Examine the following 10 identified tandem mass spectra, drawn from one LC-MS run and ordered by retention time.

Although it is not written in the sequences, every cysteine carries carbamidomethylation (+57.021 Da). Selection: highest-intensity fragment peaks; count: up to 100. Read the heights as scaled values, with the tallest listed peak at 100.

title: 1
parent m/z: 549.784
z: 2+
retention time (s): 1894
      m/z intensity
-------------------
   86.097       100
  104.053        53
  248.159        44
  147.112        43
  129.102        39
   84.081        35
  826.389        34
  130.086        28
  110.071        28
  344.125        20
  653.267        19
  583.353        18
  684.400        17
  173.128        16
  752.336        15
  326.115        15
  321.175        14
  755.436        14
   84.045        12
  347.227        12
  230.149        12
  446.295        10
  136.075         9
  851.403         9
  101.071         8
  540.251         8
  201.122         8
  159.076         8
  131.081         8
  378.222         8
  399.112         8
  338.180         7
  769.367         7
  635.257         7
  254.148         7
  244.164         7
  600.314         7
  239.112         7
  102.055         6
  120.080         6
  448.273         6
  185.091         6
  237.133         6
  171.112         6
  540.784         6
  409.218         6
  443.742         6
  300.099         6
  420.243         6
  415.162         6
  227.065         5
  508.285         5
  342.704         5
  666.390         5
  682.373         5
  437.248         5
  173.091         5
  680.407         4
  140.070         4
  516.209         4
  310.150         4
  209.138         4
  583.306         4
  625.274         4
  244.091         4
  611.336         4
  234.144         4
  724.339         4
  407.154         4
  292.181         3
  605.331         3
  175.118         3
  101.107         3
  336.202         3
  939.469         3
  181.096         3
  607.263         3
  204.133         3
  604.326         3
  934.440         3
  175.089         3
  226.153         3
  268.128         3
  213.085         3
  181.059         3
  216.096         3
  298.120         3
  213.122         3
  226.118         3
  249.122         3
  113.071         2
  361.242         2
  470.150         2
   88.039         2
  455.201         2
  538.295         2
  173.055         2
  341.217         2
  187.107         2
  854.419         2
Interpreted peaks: 147.11 = y1+ | 248.16 = y2+ | 347.23 = y3+ | 446.30 = y4+ | 583.35 = y5+ | 292.18 = y5++ | 684.40 = y6+ | 342.70 = y6++ | 755.44 = y7+ | 378.22 = y7++ | 443.74 = y8++ | 213.09 = b2+ | 344.13 = b3+ | 415.16 = b4+ | 516.21 = b5+ | 653.27 = b6+ | 752.34 = b7+ | 851.40 = b8+ | 129.10 = y1-H2O+ | 130.09 = y1-NH3+ | 230.15 = y2-H2O+ | 666.39 = y6-H2O+ | 326.12 = b3-H2O+ | 635.26 = b6-H2O+ | 934.44 = b9-H2O+ | 84.05 = a1+ | 185.09 = a2+ | 625.27 = a6+ | 724.34 = a7+ | 173.09 = internal AT | 173.13 = internal VT-CO | 201.12 = internal VT | 209.14 = internal HV-CO | 237.13 = internal HV | 239.11 = internal TH | 310.15 = internal ATH | 336.20 = internal HVV | 338.18 = internal THV | 409.22 = internal ATHV | 437.25 = internal THVV | 84.08 = imm. K-NH3 | 101.07 = imm. Q | 101.11 = imm. K | 104.05 = imm. M | 110.07 = imm. H
Rank 1: [Gln->pyro-Glu]-QTMATHVVTK [near certain]
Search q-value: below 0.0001 | Order taken from the database: Q1-T2

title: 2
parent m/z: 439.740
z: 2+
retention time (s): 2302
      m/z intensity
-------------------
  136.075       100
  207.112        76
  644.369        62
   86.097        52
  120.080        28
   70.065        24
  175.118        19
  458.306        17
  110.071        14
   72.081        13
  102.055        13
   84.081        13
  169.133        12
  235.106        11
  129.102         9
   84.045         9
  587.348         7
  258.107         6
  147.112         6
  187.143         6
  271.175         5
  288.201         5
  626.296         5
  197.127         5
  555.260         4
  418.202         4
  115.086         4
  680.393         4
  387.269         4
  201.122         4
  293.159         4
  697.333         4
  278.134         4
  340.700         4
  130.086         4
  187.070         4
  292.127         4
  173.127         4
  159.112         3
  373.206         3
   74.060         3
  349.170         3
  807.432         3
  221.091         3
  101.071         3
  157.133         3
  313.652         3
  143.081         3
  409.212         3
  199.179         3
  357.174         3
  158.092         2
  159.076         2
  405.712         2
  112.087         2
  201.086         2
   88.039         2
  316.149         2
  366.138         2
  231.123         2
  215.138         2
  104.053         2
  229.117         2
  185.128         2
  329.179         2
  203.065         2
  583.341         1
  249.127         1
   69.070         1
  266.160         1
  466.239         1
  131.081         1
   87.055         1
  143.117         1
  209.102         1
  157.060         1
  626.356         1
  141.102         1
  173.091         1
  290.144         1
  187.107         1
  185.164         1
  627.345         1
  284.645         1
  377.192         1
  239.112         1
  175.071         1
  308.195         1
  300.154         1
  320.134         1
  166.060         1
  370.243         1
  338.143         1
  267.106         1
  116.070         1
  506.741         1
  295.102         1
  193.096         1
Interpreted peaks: 175.12 = y1+ | 288.20 = y2+ | 387.27 = y3+ | 458.31 = y4+ | 587.35 = y5+ | 644.37 = y6+ | 807.43 = y7+ | 235.11 = b2+ | 292.13 = b3+ | 158.09 = y1-NH3+ | 271.18 = y2-NH3+ | 370.24 = y3-NH3+ | 626.36 = y6-H2O+ | 627.35 = y6-NH3+ | 207.11 = a2+ | 159.08 = internal GE-CO | 173.09 = internal EA-CO | 187.07 = internal GE | 193.10 = internal YG-CO | 201.09 = internal EA | 221.09 = internal YG | 258.11 = internal GEA | 300.15 = internal EAV | 357.17 = internal GEAV | 72.08 = imm. V | 84.05 = imm. E-H2O | 86.10 = imm. L/I | 102.06 = imm. E | 112.09 = imm. R-NH3 | 136.08 = imm. Y
Rank 1: AYGEAVLR [near certain]
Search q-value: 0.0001 | Order taken from the database: none

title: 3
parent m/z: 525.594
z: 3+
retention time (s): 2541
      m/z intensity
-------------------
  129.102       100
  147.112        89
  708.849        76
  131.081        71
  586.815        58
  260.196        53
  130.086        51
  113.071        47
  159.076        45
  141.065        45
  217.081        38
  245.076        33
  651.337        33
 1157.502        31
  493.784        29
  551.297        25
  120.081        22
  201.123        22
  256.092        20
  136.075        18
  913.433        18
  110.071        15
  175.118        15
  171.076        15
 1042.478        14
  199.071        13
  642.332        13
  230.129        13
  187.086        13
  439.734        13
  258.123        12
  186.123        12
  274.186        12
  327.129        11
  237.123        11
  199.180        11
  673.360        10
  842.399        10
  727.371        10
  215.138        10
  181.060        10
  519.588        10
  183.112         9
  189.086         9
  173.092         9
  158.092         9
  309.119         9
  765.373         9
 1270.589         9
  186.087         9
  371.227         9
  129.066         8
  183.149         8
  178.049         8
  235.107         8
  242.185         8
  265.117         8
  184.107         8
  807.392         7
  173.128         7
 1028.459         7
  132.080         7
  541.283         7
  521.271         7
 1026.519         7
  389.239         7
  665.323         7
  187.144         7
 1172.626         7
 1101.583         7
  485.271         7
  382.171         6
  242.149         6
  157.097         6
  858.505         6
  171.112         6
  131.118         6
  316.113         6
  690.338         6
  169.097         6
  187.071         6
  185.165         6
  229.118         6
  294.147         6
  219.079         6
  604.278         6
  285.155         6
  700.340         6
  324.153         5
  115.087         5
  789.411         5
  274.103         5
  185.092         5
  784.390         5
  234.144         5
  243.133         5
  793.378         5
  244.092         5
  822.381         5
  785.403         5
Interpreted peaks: 147.11 = y1+ | 260.20 = y2+ | 389.24 = y3+ | 858.51 = y7+ | 493.78 = y8++ | 1101.58 = y9+ | 551.30 = y9++ | 1172.63 = y10+ | 586.82 = y10++ | 651.34 = y11++ | 708.85 = y12++ | 159.08 = b2+ | 274.10 = b3+ | 129.10 = y1-H2O+ | 130.09 = y1-NH3+ | 242.19 = y2-H2O+ | 371.23 = y3-H2O+ | 485.27 = y8-NH3++ | 642.33 = y11-H2O++ | 700.34 = y12-NH3++ | 141.07 = b2-H2O+ | 256.09 = b3-H2O+ | 131.08 = a2+ | 519.59 = parent-H2O+++ | 187.07 = internal AD | 189.09 = internal TD-CO | 199.07 = internal TD-H2O | 215.14 = internal LE-CO | 217.08 = internal TD | 243.13 = internal LE | 244.09 = internal DQ | 245.08 = internal DE | 316.11 = internal DEA
Rank 1: GTDEADQARLEELK [near certain]
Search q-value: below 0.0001 | Order taken from the database: G1-T2, A8-E11

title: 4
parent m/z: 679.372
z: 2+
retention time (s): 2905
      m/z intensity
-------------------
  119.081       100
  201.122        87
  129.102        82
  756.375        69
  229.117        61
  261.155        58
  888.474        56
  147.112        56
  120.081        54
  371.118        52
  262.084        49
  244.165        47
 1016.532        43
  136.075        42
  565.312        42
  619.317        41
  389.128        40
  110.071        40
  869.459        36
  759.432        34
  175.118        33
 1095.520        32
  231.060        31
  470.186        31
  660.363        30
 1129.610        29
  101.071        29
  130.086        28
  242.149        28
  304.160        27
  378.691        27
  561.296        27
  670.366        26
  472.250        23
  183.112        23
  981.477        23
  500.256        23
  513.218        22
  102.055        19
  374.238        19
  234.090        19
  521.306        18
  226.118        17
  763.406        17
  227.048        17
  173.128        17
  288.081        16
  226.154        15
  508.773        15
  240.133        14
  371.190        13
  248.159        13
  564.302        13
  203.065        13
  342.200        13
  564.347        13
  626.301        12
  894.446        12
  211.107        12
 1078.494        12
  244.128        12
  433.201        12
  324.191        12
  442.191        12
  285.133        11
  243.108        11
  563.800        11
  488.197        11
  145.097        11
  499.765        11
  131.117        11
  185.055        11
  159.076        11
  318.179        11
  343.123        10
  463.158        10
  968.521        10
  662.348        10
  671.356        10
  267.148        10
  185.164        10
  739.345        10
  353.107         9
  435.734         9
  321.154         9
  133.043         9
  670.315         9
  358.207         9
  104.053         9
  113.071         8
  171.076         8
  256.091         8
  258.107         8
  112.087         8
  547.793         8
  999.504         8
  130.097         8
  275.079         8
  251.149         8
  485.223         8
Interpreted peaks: 175.12 = y1+ | 304.16 = y2+ | 433.20 = y3+ | 561.30 = y4+ | 660.36 = y5+ | 759.43 = y6+ | 888.47 = y7+ | 1016.53 = y8+ | 508.77 = y8++ | 1129.61 = y9+ | 565.31 = y9++ | 229.12 = b2+ | 342.20 = b3+ | 435.73 = y7-H2O++ | 999.50 = y8-NH3+ | 499.77 = y8-H2O++ | 500.26 = y8-NH3++ | 211.11 = b2-H2O+ | 324.19 = b3-H2O+ | 102.06 = a1+ | 201.12 = a2+ | 670.37 = parent-H2O++ | 371.19 = internal LQE | 101.07 = imm. Q | 112.09 = imm. R-NH3
Rank 1: EVLQEVVKEER [near certain]
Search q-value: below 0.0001 | Order taken from the database: E1-V2
Looks chimeric with: TCNSMNQFINK, charge 2, m/z 678.81; its peaks: 147.11 = y1+ | 261.16 = y2+ | 262.08 = b2+ | 374.24 = y3+ | 463.16 = b4+ | 521.31 = y4+ | 763.41 = y6+ | 894.45 = y7+ | 981.48 = y8+ | 1095.52 = y9+

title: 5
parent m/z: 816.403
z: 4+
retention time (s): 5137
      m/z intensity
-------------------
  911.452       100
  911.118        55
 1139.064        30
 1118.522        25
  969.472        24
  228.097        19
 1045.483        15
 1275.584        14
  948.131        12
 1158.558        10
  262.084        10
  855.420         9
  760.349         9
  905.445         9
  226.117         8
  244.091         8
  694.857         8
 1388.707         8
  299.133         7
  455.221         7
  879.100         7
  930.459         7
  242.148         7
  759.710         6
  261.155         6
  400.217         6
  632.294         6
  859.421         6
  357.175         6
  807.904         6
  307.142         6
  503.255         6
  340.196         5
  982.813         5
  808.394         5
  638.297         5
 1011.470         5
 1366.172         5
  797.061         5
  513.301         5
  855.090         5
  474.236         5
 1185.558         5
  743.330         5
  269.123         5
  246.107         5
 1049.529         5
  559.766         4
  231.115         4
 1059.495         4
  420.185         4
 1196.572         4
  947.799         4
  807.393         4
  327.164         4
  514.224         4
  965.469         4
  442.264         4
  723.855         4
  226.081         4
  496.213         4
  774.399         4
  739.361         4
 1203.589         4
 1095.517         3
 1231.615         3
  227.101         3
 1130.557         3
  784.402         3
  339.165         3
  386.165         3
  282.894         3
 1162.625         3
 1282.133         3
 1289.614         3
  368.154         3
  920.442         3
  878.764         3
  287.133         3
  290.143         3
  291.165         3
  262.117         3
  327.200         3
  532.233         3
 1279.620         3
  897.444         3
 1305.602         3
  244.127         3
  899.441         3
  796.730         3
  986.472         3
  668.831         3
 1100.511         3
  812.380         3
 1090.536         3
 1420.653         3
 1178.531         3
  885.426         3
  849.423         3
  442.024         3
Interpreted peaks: 290.14 = y2+ | 668.83 = y12++ | 969.47 = y17++ | 1090.54 = y19++ | 1139.06 = y20++ | 759.71 = y20+++ | 1282.13 = y23++ | 855.09 = y23+++ | 878.76 = y24+++ | 1366.17 = y25++ | 911.12 = y25+++ | 982.81 = y27+++ | 246.11 = b3+ | 532.23 = b6+ | 784.40 = y7-H2O+ | 855.42 = y15-NH3++ | 1130.56 = y20-NH3++ | 228.10 = b3-H2O+ | 299.13 = b4-H2O+ | 386.17 = b5-H2O+ | 514.22 = b6-H2O+ | 760.35 = b16-NH3++ | 226.12 = internal PAG | 269.12 = internal ASQ-H2O | 287.13 = internal ASQ | 327.16 = internal TQP | 327.20 = internal VIGG | 340.20 = internal PNK | 455.22 = internal PAGTQ | 503.26 = internal KPNY | 879.10 = y24+++ M+1 | 911.45 = y25+++ M+1
Rank 1: ASSASQPAGTQPNKPNYNLNFSSVIGGREDR [very likely]
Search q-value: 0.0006 | Order taken from the database: A1-S3, S5-Q6, G9-Q11, N13-K14, P15-L19, N20-E29, D30-R31

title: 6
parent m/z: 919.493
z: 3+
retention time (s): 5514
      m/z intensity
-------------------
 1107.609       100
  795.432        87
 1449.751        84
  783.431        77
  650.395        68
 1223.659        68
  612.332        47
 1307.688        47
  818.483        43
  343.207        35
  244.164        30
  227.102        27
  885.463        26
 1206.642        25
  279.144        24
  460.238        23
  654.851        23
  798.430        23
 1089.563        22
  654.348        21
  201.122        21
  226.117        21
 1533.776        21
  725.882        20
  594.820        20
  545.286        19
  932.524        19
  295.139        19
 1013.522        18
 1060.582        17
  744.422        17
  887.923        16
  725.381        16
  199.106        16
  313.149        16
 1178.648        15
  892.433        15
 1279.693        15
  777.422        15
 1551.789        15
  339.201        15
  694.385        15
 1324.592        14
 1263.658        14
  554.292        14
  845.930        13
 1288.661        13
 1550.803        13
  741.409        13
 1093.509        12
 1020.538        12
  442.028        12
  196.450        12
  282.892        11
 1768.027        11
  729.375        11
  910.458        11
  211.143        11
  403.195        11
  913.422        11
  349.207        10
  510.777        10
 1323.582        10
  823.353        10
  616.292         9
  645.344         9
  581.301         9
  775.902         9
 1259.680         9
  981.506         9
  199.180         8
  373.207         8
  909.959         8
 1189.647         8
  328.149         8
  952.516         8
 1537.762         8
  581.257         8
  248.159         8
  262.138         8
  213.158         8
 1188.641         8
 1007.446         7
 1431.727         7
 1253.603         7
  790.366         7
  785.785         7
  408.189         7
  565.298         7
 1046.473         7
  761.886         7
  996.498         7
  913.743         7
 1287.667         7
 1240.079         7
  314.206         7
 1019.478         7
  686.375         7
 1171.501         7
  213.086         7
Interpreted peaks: 244.16 = y2+ | 373.21 = y3+ | 460.24 = y4+ | 741.41 = y7+ | 798.43 = y8+ | 885.46 = y9+ | 1013.52 = y10+ | 1223.66 = y12+ | 612.33 = y12++ | 1449.75 = y14+ | 725.38 = y14++ | 1550.80 = y15+ | 775.90 = y15++ | 981.51 = y19++ | 581.30 = b5+ | 694.39 = b6+ | 795.43 = b7+ | 1020.54 = b9+ | 510.78 = b9++ | 554.29 = b10++ | 1206.64 = b11+ | 1307.69 = b12+ | 654.35 = b12++ | 1533.78 = b14+ | 996.50 = y10-NH3+ | 777.42 = b7-H2O+ | 1089.56 = b10-H2O+ | 545.29 = b10-H2O++ | 1188.64 = b11-H2O+ | 594.82 = b11-H2O++ | 645.34 = b12-H2O++ | 1178.65 = a11+ | 1279.69 = a12+ | 199.11 = internal PT | 211.14 = internal PL | 226.12 = internal PQ | 227.10 = internal PE | 295.14 = internal PQS-H2O | 313.15 = internal PQS | 328.15 = internal TPE | 339.20 = internal PLQ | 565.30 = internal PEPLQ | 654.85 = b12++ M+1 | 725.88 = y14++ M+1 | 1189.65 = b11-H2O+ M+1
Rank 1: RPTPELTPQSVTPEPLQSGPAISEPK [very likely]
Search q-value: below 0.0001 | Order taken from the database: R1-E5, P8-Q9, P13-E14, P15-L16, P20-I22, P25-K26
Looks chimeric with: SIATENIPNLPPGGGLASK, charge 2, m/z 918.50; its peaks: 201.12 = b2+ | 616.29 = b6+ | 686.38 = y8+ | 729.38 = b7+ | 783.43 = y9+ | 1107.61 = y12+

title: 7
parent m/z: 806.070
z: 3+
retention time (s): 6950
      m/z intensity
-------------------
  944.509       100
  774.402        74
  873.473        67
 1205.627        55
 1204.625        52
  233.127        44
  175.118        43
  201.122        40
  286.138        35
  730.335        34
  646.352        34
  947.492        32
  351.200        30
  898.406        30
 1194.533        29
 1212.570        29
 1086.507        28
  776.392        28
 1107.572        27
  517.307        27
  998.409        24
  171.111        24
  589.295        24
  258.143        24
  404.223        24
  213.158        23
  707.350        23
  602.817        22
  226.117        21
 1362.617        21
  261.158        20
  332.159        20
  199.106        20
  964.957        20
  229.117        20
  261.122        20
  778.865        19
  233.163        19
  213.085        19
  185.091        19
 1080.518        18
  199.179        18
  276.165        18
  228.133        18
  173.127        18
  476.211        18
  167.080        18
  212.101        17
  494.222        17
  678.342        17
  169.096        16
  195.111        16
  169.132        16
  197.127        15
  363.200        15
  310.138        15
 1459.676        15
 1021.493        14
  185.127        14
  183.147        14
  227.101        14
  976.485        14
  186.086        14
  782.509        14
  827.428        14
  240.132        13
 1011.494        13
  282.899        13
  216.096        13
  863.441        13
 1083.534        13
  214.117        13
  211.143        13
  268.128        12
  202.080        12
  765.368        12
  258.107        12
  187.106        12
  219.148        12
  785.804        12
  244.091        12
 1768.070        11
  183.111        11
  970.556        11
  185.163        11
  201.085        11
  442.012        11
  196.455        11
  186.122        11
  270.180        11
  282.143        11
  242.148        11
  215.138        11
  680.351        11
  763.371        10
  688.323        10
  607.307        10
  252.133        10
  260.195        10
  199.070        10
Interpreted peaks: 175.12 = y1+ | 276.17 = y2+ | 404.22 = y3+ | 517.31 = y4+ | 646.35 = y5+ | 774.40 = y6+ | 873.47 = y7+ | 944.51 = y8+ | 1107.57 = y9+ | 1204.63 = y10+ | 602.82 = y10++ | 227.10 = b2+ | 898.41 = b9+ | 1011.49 = b10+ | 1212.57 = b12+ | 310.14 = b3-H2O+ | 494.22 = b5-H2O+ | 607.31 = b6-H2O+ | 678.34 = b7-H2O+ | 765.37 = b8-H2O+ | 1080.52 = b11-H2O+ | 199.11 = a2+ | 268.13 = internal TPS-H2O | 286.14 = internal TPS | 332.16 = internal PYA | 688.32 = internal PYAVQE | 1205.63 = y10+ M+1
Rank 1: EPTPSIASDISNPYAVQELQTR [near certain]
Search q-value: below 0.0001 | Order taken from the database: E1-P2, T3-D9, S11-N12
Looks chimeric with: GVPAGMPPGVPPPAPVPDYMSEEK, charge 3, m/z 807.06; its peaks: 707.35 = b8+ | 863.44 = b10+ | 998.41 = y8+ | 1194.53 = y10+ | 1362.62 = y12+ | 1459.68 = y13+

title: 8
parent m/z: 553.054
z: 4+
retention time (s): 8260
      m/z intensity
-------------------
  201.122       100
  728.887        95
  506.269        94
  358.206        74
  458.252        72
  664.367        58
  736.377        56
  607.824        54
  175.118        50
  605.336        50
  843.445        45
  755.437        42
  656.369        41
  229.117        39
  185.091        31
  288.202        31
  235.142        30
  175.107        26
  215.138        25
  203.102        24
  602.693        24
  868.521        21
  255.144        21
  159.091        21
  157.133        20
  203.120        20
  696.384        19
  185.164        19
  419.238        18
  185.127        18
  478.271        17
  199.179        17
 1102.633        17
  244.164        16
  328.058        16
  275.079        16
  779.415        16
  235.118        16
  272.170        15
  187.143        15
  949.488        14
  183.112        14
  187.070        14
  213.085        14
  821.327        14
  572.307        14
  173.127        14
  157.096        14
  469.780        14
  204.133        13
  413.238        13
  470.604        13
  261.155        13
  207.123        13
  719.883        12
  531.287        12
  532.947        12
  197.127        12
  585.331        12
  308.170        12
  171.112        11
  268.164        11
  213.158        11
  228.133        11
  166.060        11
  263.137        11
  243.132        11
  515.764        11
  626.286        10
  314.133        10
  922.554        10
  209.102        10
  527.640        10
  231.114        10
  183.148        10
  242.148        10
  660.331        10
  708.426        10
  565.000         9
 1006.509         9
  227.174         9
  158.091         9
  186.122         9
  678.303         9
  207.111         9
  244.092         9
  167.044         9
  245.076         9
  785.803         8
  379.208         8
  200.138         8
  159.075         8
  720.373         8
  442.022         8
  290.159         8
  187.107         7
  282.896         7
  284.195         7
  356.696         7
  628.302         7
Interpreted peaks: 204.13 = y2+ | 261.16 = y3+ | 358.21 = y4+ | 585.33 = y6+ | 656.37 = y7+ | 755.44 = y8+ | 868.52 = y9+ | 1102.63 = y11+ | 470.60 = y14+++ | 565.00 = y17+++ | 602.69 = y18+++ | 275.08 = b2+ | 186.12 = y2-H2O+ | 187.11 = y2-NH3+
Rank 1: NCELLGLHAVPHLVANLPGGK [very likely]
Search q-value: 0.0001 | Order taken from the database: N1-C2, L5-L7, H8-V10, P11-H12, N16-L17, G20-K21

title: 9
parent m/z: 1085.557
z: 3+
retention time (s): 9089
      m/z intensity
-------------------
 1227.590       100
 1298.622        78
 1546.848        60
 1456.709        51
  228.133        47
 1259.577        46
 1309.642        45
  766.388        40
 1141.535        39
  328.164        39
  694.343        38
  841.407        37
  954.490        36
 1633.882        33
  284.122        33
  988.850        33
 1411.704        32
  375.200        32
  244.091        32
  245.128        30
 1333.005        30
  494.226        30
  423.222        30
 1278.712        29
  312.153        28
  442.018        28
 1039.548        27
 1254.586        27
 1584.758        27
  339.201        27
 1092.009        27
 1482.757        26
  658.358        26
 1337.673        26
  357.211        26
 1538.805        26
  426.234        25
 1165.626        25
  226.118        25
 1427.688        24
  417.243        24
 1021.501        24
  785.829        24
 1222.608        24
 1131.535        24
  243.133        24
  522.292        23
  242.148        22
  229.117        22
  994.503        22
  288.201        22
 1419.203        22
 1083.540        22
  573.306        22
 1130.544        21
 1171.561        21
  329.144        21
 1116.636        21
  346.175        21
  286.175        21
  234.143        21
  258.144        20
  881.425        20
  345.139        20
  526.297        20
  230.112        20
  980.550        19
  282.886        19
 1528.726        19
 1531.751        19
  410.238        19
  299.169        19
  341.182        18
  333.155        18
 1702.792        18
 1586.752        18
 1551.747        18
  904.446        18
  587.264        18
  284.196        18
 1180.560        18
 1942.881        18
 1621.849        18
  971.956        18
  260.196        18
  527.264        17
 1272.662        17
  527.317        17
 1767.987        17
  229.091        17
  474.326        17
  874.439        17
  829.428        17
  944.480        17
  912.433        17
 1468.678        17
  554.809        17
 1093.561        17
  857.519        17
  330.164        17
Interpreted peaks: 234.14 = y2+ | 494.23 = y4+ | 694.34 = y6+ | 841.41 = y7+ | 954.49 = y8+ | 1083.54 = y9+ | 1227.59 = y11+ | 1298.62 = y12+ | 1411.70 = y13+ | 1482.76 = y14+ | 286.18 = b3+ | 357.21 = b4+ | 658.36 = b7+ | 944.48 = b10+ | 339.20 = b4-H2O+ | 527.26 = b6-H2O+ | 1039.55 = b11-H2O+ | 1309.64 = b14-NH3+ | 242.15 = internal GIA | 258.14 = internal SLG | 312.15 = internal SEI-H2O | 328.16 = internal TPF-H2O | 330.16 = internal SEI | 345.14 = internal AGSE | 346.18 = internal TPF
Rank 1: TAIAMGIAQSLGPDTPFTALAGSEIFSLEMSK [very likely]
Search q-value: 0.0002 | Order taken from the database: T1-I3, M5-I7, A8-S10, L11-T18, G22-S23, S27-L28, E29-M30, S31-K32

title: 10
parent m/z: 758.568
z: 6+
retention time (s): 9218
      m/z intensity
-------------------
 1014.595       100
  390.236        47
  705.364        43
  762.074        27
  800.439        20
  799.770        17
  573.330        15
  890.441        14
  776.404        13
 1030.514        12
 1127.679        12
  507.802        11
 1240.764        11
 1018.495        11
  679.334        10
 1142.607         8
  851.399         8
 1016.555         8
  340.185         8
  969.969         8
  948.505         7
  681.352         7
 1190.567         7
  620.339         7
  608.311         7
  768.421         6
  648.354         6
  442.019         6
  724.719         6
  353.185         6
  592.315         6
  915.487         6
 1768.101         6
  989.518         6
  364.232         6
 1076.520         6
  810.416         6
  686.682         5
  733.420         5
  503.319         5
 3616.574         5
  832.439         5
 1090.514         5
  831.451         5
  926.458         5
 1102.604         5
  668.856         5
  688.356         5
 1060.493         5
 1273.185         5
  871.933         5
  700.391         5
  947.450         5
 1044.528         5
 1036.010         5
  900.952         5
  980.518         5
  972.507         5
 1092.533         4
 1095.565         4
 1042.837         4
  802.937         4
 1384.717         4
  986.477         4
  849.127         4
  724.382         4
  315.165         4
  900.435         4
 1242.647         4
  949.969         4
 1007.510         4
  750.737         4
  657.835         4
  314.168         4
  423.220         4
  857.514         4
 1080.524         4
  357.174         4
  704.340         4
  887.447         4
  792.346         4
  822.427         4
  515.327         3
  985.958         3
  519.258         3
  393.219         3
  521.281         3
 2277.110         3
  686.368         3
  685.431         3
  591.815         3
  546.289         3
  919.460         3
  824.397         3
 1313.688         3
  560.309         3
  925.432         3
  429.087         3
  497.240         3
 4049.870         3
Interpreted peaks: 393.22 = y3+ | 521.28 = y4+ | 608.31 = y5+ | 705.36 = y6+ | 353.19 = y6++ | 776.40 = y7+ | 890.44 = y8+ | 1076.52 = y9+ | 1190.57 = y10+ | 364.23 = b3+ | 681.35 = b6+ | 948.51 = b9+ | 591.82 = b11++ | 648.35 = b12++ | 972.51 = b17++ | 686.37 = b18+++ | 1142.61 = b20++ | 762.07 = b20+++ | 799.77 = b21+++ | 1313.69 = b35+++ | 315.17 = internal SLN | 340.19 = internal PLE
Rank 1: LLHSTEPAVPHIPHREELLNIFPLETATSLNWNAPSQAFR [very likely]
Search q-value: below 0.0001 | Order taken from the database: L1-H3, S4-E6, P7-V9, P10-H11, P13-E17, L19-N20, F22-L30, A38-R40

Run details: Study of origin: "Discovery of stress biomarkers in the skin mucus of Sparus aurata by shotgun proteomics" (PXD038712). The analysed material came from Sparus aurata. Conditions of this sample: material: skin mucus; treatment: hypoxia. The protein sample was treated with trypsin for digestion. Source instrument: Q Exactive.